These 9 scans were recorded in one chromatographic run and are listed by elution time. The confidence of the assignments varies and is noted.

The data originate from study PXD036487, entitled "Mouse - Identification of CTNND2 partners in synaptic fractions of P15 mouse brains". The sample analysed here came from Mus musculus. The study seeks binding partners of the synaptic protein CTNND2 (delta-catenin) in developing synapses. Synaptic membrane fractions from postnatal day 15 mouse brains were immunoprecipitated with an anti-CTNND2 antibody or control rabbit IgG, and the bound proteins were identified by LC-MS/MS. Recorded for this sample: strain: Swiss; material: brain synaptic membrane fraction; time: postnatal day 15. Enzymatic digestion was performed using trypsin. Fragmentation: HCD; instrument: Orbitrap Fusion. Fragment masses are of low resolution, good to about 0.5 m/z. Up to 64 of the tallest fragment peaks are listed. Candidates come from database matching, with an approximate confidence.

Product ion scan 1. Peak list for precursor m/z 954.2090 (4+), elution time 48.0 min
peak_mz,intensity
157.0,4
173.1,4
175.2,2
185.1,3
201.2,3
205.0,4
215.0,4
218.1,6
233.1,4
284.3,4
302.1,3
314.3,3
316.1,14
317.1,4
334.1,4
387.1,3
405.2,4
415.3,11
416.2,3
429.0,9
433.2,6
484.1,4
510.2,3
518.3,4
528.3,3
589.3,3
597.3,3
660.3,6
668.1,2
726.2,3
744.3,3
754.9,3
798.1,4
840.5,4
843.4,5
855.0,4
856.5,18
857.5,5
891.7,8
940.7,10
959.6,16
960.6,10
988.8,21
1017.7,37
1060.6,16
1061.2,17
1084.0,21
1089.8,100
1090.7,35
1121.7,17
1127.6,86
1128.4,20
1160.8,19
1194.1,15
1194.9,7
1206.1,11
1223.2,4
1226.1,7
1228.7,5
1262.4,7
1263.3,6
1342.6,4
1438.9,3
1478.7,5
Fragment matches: y1 +R 175.2, y5 589.3, y6 +A 660.3, y8 +PV 856.5, y8^2 429.0, y13 1342.6, y16^2 +SHL 840.5, y27^3 940.7, y28^3 +G 959.6, y29^3 +S 988.8, y31^3 +ES 1060.6, y32^3 +S 1089.8, y33^3 +L 1127.6, y35^3 +TV 1194.1, b2 +MT 233.1, b3 +T 334.1, b4 +V 433.2, b29^2 1478.7, y1-H2O 157.0, y20-H2O^2 1061.2, b2-H2O 215.0, b3-H2O 316.1, b4-H2O 415.3, b5-H2O 528.3, b7-H2O 744.3, a2 205.0, a4 405.2, a5 518.3, y30^3 or y19-H2O^2 1017.7, b4-H2O+i 416.2, y8+i 857.5
ID: MTTVLSESSGPSNASHSSSRESHLSNGLDPVAETAIR picked at isotope +2 (strong)
Modified residues: none; Molecular formula: C155H255N49O61S; Calculated mass: 3810.8079 Da; Intensity explained: 65%; Neutral mass: 3812.807 Da (M+2 peak)

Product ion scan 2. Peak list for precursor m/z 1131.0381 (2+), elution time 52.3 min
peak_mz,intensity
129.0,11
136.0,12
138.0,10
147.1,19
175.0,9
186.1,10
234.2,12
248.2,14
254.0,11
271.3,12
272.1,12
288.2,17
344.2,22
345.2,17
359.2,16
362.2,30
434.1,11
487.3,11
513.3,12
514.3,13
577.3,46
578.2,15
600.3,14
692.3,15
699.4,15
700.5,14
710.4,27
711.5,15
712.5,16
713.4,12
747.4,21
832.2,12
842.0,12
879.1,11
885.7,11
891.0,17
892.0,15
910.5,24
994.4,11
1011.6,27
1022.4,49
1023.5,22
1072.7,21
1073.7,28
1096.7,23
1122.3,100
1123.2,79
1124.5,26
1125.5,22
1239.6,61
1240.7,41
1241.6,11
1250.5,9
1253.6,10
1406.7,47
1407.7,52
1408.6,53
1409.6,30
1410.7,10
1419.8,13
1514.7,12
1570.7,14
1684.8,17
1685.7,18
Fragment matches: y1 +K 147.1, y2 +S 234.2, y3 +Q 362.2, y5 +SQ 577.3, y6 +D 692.3, y10 1022.4, y12 +LN[+0.9840] 1250.5, y14 +YT 1514.7, b2 +NR 271.3, b4 +SE 487.3, b5 +L 600.3, b6 +F 747.4, b7 +Y 910.5, b8 +T 1011.6, b9 +L 1124.5, b10 +N[+0.9840] 1239.6, b15 1684.8, y3-H2O 344.2, y16-H2O^2 879.1, b8-NH3 994.4, parent-H2O^2 1122.3, imm. Y 136.0, y5+i 578.2, y10+i 1023.5, b9+i 1125.5, b10+i 1240.7, b15+i 1685.7
ID: NRSELFYTLN[+0.9840]GSSVDSQQSK (very strong)
Modified residues: deamidation on N10; Molecular formula: C95H149N27O37; Calculated mass: 2260.0608 Da; Intensity explained: 48%; Neutral mass: 2260.062 Da

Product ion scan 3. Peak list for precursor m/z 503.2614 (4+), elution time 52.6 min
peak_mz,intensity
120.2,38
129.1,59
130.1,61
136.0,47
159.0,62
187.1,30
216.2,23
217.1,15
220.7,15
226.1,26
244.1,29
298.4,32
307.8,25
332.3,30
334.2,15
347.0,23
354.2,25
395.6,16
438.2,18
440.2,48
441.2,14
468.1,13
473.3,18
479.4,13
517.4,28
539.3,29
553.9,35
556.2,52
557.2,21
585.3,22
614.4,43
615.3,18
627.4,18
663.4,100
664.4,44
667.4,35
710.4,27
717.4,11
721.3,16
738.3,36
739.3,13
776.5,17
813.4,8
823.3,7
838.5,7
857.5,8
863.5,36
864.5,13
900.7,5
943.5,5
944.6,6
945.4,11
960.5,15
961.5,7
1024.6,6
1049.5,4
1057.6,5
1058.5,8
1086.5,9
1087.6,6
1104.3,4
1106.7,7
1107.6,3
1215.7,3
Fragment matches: y3 +KYK 438.2, y5 +PQ 663.4, y5^2 332.3, y6 +L 776.5, y7 +S 863.5, y8 +W 1049.5, y9 +G 1106.7, y9^2 553.9, b9 960.5, y1-H2O 129.1, b4-H2O 440.2, b5-H2O 539.3, b6-H2O 667.4, b7-H2O 738.3, b9-NH3 943.5, b11-H2O 1215.7, y10^2 or y16^3 627.4, imm. F 120.2, imm. Y 136.0, imm. W 159.0, b4-H2O+i 441.2, y5+i 664.4, b7-H2O+i 739.3, y7+i 864.5, b9+i 961.5, y9+i 1107.6
ID: EDGRVQAFGWSLPQKYK picked at isotope +1 (very strong)
Modified residues: none; Molecular formula: C92H137N25O26; Calculated mass: 2008.0167 Da; Intensity explained: 51%; Neutral mass: 2009.016 Da (M+1 peak)

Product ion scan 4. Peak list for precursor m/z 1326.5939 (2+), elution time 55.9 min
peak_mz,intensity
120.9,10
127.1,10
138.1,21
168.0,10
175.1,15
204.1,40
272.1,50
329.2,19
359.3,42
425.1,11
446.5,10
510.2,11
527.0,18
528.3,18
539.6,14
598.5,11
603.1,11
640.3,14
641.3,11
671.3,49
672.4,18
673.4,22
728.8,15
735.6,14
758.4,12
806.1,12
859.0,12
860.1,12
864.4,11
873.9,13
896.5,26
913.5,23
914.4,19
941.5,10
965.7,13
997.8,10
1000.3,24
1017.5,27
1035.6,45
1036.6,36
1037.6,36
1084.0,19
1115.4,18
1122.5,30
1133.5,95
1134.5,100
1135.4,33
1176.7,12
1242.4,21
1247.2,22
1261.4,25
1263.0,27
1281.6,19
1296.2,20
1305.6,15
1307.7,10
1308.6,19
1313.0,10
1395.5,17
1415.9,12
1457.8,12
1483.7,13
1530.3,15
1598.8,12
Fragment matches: y1 +R 175.1, y2 +P 272.1, y3 +S 359.3, y6 +PQS 671.3, y10 1133.5, y12 +SS 1307.7, b3 +QAE 329.2, b10 1017.5, y10-H3PO4 1035.6, y10-H2O 1115.4, y11-H3PO4 1122.5, b6-H2O 640.3, b9-NH3 913.5, b10-NH3 1000.3, b16-H2O 1598.8, y6+i 672.4
ID: QAEDTISNASSQLSSPPTS[+79.9663]PQSSPR (weak); or QAEDTISNASSQLSSPPT[+79.9663]SPQSSPR (weak)
The site of the modification is ambiguous.
Neutral mass: 2651.173 Da

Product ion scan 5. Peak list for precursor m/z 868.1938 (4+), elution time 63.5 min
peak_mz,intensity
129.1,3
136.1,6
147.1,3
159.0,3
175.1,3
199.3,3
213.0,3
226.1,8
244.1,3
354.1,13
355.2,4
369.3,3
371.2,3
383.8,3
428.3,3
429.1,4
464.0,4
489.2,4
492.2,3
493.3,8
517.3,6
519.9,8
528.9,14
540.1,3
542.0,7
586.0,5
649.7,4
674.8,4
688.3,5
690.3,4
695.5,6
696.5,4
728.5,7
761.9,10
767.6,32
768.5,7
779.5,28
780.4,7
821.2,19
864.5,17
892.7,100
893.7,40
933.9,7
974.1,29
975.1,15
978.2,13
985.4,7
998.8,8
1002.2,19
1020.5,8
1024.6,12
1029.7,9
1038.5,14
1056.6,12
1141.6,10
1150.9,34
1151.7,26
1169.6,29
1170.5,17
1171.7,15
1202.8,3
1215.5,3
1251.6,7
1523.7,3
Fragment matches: y1 +R 175.1, y14^2 695.5, y16^2 +PA 779.5, y18^2 +PE 892.7, y19^2 +Y 974.1, y22^3 +PQQ 767.6, b6 688.3, b9 +PAE 985.4, b9^2 493.3, b10 +A 1056.6, b10^2 528.9, b11 +L 1169.6, b14^2 +PQQ 761.9, y2-H2O 244.1, y10-NH3 1020.5, b10-H2O or y20^2 1038.5, a11 or y22-H2O^2 1141.6, y22^2 or y11 1150.9, imm. Y 136.1, b11+i 1170.5
ID: SFREPAPAEALPQQYPEPAPAALCGPPPRAPSR picked at isotope +1 (strong)
Modified residues: none; Molecular formula: C155H238N44O45S; Calculated mass: 3467.7408 Da; Intensity explained: 52%; Neutral mass: 3468.746 Da (M+1 peak)

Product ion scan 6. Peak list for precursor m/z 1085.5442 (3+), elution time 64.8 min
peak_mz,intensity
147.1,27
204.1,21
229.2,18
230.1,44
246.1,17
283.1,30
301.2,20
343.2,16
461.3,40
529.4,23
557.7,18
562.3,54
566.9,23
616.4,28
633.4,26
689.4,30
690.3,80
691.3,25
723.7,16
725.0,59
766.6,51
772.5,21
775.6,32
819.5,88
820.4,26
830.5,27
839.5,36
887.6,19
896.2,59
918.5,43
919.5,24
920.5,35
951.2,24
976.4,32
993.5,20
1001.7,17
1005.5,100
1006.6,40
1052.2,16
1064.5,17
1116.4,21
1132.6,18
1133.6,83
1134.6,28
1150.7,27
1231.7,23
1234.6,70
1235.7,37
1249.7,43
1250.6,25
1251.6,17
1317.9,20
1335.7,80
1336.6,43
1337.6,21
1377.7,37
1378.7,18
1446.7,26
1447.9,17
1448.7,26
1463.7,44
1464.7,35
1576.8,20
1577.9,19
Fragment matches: y1 +K 147.1, y2 +V 246.1, y5 +GSA 461.3, y6 +T 562.3, y7 +A 633.4, y8 +G 690.3, y9 +E 819.5, y10 +V 918.5, y11 +S 1005.5, y12 +Q 1133.6, y13 +T 1234.6, y14 +T 1335.7, y15 +Q 1463.7, y16 +L 1576.8, b5 529.4, b7 +KN[+0.9840] 772.5, b9 +GF 976.4, b11 +SS 1150.7, b12 +V 1249.7, b13 +Q 1377.7, b13^2 689.4, b14 +A 1448.7, b14^2 725.0, b15^2 +T 775.6, b16^2 +Q 839.5, b17^2 +L 896.2, y15-NH3 1446.7, b11-H2O 1132.6, b16-H2O^2 830.5, b18-H2O^2 951.2, b19-H2O^2 1001.7, b2 or y2-NH3 229.2, y7-NH3 or b12-H2O^2 616.4, y8+i 691.3, y9+i 820.4, y10+i 919.5, y11+i 1006.6, y12+i 1134.6, y13+i 1235.7, b12+i 1250.6, y14+i 1336.6, b13+i 1378.7, y15-NH3+i 1447.9, y15+i 1464.7, y16+i 1577.9
ID: DLTQAKN[+0.9840]GFSSVQATQLQTTQSVEGATGSAVK picked at isotope +1 (strong)
Modified residues: deamidation on N7; Molecular formula: C136H225N39O53; Calculated mass: 3252.6110 Da; Intensity explained: 79%; Neutral mass: 3253.611 Da (M+1 peak)

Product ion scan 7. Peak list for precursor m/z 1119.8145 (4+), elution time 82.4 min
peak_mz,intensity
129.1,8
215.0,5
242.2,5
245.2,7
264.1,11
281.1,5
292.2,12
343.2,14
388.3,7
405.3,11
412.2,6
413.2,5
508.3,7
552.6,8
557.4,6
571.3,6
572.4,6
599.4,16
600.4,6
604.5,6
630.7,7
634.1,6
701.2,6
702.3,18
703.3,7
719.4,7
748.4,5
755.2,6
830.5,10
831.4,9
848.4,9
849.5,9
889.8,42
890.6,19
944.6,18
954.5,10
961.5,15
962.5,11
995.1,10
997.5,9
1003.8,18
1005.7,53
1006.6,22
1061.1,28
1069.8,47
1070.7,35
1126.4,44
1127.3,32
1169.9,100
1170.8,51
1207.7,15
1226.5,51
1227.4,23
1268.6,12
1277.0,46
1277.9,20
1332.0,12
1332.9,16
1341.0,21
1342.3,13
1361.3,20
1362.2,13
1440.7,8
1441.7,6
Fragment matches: y3 +PVK 343.2, y5 +KK 599.4, y11 1207.7, y11^2 604.5, y14^2 +STL 755.2, y17^2 +PAT 889.8, y19^2 +CE 1005.7, y20^2 +Q 1069.8, y21^2 +L 1126.4, y22^2 +S 1169.9, y23^2 +L 1226.5, y24^2 +T 1277.0, y25^2 +Q 1341.0, y27^2 +SL 1440.7, b2 +QY 292.2, b3 +L 405.3, b6 +SNL 719.4, b7 +E 848.4, b8 +L 961.5, y1-H2O 129.1, b3-NH3 388.3, b6-NH3 702.3, b7-H2O 830.5, b8-NH3 944.6, a2 264.1, y5+i 600.4, b6-NH3+i 703.3, b8+i 962.5
ID: QYLSNLELEMDEESLQTLSLQCEPATSTLPKNPGDKKPVK picked at isotope +2 (strong)
Modified residues: none; Molecular formula: C193H317N49O68S2; Calculated mass: 4473.2295 Da; Intensity explained: 56%; Neutral mass: 4475.229 Da (M+2 peak)

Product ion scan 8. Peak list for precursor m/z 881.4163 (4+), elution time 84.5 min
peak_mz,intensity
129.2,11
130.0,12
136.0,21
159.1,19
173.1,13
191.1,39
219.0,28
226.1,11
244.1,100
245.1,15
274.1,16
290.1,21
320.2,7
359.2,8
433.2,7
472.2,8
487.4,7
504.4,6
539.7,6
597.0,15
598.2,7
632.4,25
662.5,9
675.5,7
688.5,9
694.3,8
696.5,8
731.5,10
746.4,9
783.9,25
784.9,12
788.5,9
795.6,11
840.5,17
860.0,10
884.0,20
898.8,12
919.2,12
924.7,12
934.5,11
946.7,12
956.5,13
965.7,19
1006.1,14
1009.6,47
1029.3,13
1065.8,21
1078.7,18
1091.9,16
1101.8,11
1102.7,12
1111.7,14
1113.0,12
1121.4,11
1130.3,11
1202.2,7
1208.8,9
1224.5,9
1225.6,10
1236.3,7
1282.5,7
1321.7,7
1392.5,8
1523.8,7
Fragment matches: y2 +PK 244.1, y3 +D 359.2, y4 +I 472.2, y14^2 783.9, y15^2 +I 840.5, y16^2 +S 884.0, y17^2 +Y 965.7, y19^2 +IS 1065.8, y20^2 +E 1130.3, y28^3 1029.3, b2 +AF 219.0, b3 +A 290.1, b10^2 539.7, b11^2 +N 597.0, b12^2 +A 632.4, b13 +E 1392.5, y1-NH3 130.0, y2-H2O 226.1, y8-NH3 934.5, y17-H2O^2 956.5, a2 191.1, imm. Y 136.0
ID: AFAFDKDEGPNAEISYSIVDGNDDGKFFIDPK picked at isotope +1 (very strong)
Modified residues: none; Molecular formula: C159H229N37O54; Calculated mass: 3520.6311 Da; Intensity explained: 49%; Neutral mass: 3521.636 Da (M+1 peak)

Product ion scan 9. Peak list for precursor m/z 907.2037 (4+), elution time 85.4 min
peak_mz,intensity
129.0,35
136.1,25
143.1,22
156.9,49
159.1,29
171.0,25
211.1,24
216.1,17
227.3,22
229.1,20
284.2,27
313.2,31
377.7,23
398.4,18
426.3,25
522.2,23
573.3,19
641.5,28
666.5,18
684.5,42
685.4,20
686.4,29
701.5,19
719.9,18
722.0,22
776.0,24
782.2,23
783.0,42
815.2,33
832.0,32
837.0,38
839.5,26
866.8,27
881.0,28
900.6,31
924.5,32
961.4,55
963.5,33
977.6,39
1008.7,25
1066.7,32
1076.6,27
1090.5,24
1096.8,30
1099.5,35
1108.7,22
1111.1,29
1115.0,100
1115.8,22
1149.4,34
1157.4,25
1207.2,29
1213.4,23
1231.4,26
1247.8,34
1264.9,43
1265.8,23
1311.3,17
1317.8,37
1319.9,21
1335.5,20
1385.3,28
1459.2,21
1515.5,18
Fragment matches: y3^2 +RQK 216.1, y5 +PL 641.5, y6^2 +L 377.7, y12^2 684.5, y13^2 +A 719.9, y21^2 1207.2, y22^2 +D 1264.9, y24^2 +LQ 1385.3, y25^2 +F 1459.2, y26^2 +L 1515.5, y29^3 +PTN 1115.0, b2 +GI 171.0, b3 +I 284.2, y1-H2O 129.0, b8-NH3 839.5, a2 143.1
ID: GIIPTNLFLQDEDEDEDELAGKSPEDLPLRQK picked at isotope +1 (strong)
Modified residues: none; Molecular formula: C157H250N40O58; Calculated mass: 3623.7843 Da; Intensity explained: 27%; Neutral mass: 3624.786 Da (M+1 peak)